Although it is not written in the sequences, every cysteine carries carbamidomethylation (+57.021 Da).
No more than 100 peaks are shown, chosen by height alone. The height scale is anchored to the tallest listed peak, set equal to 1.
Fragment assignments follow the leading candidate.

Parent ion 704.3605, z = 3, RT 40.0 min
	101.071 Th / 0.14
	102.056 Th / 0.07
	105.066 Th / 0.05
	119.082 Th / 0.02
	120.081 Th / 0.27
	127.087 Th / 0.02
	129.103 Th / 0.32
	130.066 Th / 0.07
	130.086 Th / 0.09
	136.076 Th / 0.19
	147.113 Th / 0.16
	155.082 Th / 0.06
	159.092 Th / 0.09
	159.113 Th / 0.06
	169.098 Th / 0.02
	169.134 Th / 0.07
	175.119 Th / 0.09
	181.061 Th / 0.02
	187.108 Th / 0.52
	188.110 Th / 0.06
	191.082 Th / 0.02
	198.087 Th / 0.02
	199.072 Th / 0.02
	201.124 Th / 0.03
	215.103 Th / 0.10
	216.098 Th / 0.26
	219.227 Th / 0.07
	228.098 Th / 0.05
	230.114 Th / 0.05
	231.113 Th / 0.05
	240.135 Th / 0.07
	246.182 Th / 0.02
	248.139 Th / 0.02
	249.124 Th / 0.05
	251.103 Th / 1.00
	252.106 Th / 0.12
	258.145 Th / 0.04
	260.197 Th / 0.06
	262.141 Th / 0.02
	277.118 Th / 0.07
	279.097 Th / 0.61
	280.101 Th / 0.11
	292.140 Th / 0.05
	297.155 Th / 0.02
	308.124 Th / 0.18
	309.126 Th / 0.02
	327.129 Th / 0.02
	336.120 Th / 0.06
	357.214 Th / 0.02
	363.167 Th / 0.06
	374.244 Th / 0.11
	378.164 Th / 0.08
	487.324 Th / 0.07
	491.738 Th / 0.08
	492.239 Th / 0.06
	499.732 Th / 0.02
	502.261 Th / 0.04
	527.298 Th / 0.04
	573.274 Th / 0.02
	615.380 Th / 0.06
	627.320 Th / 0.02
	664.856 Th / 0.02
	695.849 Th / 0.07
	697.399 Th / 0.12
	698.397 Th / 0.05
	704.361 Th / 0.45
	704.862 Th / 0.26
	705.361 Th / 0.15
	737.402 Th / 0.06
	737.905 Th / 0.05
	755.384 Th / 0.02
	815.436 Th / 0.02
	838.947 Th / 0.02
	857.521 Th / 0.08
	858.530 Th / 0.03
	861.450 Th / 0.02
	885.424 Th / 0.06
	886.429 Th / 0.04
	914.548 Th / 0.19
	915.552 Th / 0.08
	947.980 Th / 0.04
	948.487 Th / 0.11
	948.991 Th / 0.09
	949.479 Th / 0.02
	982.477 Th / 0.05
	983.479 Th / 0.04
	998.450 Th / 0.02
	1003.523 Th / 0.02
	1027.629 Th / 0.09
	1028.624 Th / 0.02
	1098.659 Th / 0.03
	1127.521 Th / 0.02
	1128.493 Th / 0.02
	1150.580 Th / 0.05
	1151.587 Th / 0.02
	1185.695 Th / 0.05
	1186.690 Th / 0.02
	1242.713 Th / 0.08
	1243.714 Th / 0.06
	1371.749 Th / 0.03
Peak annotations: y1 +K 147.113, y2 +L 260.197, y3 +N 374.244, y4 +L 487.324, y5 +Q 615.380, y6 +K(+114.03) 857.521, y7 +G 914.548, y8 +L 1027.629, y9 +A 1098.659, y10 +S 1185.695, y11 +G 1242.713, y12 +E 1371.749, b2 +DY 279.097, b3 +V 378.164, y1-H2O 129.103, y1-NH3 130.086, y3-NH3 357.214, y14-NH3^2+ 815.436, a2 251.103, precursor^3+ 704.361, int VS-CO 159.113, int VS-H2O 169.098, int VS 187.108, int SQ-H2O 198.087, int SQ 216.098, int FE-CO 249.124, int FE 277.118, int SQF 363.167, Imm-Q 101.071, Imm-E 102.056, Imm-F 120.081, Imm-Y 136.076, int VS iso1 188.110, a2 iso1 252.106, b2 iso1 280.101, y6 iso1 858.530, y7 iso1 915.552, y8 iso1 1028.624, y10 iso1 1186.690, y11 iso1 1243.714
Proposed sequence: DYVSQFEGSALGK(+114.03)QLNLK (90%)
Modified residues: glutarylation on K13; Elemental formula: C94H147N23O32; Calculated mass: 2110.0582 Da; Error: +0.7 ppm; Cleavages seen: 14 of 17; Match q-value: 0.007; From protein: Apolipoprotein A-I (APOA1, P02647); Position in protein: 52-69; Species: Homo sapiens; Order not shown by the fragments: D1-Y2, S4-F6

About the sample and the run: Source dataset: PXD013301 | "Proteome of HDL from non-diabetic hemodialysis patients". The sample derives from Homo sapiens. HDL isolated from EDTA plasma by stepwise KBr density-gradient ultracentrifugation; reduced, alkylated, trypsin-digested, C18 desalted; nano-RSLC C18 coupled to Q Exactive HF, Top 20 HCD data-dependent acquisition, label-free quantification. Sample details: material: HDL from plasma; clinical group: hemodialysis, non-diabetic. The enzyme used for digestion was trypsin.